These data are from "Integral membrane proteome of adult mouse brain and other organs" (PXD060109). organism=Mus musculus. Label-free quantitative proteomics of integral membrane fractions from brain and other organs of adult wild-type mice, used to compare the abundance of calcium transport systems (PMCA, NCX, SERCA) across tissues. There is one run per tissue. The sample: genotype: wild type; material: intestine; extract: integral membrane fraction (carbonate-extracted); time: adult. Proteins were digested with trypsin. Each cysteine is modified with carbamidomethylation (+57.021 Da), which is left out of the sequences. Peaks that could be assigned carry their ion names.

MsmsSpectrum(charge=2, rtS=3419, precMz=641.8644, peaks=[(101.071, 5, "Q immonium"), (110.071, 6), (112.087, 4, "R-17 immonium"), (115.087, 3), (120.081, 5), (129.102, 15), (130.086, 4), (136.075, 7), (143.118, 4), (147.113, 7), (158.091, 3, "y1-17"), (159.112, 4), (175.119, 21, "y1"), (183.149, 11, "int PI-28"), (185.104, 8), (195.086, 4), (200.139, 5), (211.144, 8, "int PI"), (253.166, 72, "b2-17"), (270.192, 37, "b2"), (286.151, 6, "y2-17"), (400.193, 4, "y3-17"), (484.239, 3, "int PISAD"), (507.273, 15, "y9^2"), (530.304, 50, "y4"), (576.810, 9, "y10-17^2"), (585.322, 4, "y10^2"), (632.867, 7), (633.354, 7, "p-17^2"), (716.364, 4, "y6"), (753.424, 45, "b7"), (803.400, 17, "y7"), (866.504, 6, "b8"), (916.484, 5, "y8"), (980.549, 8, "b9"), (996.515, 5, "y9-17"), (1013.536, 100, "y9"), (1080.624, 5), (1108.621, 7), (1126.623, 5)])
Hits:
  IRPISADLNQR, probability 99%
Precursor mass error: -0.8 ppm
Intensity explained: 82%
Cleavages seen: 9 of 10
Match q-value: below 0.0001
From protein: Fatty acyl-CoA reductase 2 (Far2, Q7TNT2)
Protein's organism: Mus musculus
Neutral mass: 1281.714 Da
Order not shown by the fragments: A6-D7